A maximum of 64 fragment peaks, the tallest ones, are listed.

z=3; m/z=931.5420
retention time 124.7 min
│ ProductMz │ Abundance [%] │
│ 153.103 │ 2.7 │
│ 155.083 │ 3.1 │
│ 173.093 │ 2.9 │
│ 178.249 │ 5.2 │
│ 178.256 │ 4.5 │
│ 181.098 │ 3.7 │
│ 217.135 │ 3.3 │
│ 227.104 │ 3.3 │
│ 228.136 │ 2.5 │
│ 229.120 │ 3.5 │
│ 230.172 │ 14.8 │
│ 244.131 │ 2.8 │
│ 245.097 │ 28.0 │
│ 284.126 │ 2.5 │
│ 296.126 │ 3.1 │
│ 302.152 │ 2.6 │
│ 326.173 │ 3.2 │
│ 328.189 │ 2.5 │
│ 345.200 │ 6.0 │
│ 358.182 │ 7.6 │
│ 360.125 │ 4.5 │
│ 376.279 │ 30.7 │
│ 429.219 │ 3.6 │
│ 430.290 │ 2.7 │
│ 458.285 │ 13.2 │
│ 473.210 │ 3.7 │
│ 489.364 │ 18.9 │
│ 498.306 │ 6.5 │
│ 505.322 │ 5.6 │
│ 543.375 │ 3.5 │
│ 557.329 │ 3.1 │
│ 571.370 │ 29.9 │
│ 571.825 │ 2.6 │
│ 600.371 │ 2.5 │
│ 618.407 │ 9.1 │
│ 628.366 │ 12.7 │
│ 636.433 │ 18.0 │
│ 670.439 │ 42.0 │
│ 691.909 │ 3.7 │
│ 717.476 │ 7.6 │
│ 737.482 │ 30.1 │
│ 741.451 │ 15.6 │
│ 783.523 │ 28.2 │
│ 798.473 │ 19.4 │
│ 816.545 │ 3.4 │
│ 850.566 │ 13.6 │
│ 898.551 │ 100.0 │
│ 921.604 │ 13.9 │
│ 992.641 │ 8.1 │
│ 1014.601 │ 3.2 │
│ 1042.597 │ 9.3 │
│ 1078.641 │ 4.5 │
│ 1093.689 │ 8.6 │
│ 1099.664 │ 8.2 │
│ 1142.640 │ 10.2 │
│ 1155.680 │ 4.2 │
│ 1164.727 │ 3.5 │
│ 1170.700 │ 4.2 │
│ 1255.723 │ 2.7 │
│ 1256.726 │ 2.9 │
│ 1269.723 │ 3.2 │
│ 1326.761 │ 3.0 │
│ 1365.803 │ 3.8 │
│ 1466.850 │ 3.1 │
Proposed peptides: {"[+229.1629]-DLIVIDPM[+15.9949]LATGGSATAAITFLK[+229.1629]": "confident"}
Elemental formula: C121[13C]8H216N26[15N]2O37S
Monoisotopic mass: 2791.5811 Da
Bond coverage: 19 of 22
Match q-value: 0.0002
Measured neutral mass: 2791.604 Da
Identified fragments:
ion	m/z
y1	376.279
y2	489.364
y3	636.433
y4	737.482
y5	850.566
y6	921.604
y7	992.641
y8	1093.689
y9	1164.727
y12	1365.803
y13	1466.850
b1	345.200
b2	458.285
b3	571.370
b4	670.439
b5	783.523
b6	898.551
b8	1142.640
b9	1255.723
b10	1326.761
b8-64	1078.641
a2	430.290
a3	543.375
int. AT-18	155.083
int. AT	173.093
int. ID	229.120
int. ATA	244.131
int. PM[+15.9949]	245.097
int. IDP	326.173
int. VID	328.189
int. PM[+15.9949]L	358.182
int. DPM[+15.9949]	360.125
int. PM[+15.9949]LA	429.219
int. IDPM[+15.9949]	473.210
whole tag	230.172
b9 M+1	1256.726

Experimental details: The sample under study is from Desulfitobacterium hafniense DCB-2. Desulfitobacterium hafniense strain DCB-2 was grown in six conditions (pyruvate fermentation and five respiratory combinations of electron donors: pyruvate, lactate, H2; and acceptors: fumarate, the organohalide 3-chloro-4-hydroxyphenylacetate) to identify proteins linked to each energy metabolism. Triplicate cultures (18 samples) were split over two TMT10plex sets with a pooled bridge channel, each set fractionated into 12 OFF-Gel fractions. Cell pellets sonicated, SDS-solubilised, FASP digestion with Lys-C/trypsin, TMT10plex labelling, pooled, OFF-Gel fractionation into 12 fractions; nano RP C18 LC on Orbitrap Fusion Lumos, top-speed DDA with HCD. The sample: strain: DCB-2; material: cells; extract: OFF-Gel peptide fraction; fraction: 01. Proteins were proteolysed with trypsin. Peptides were fragmented with HCD and the spectra were recorded on Orbitrap Fusion Lumos.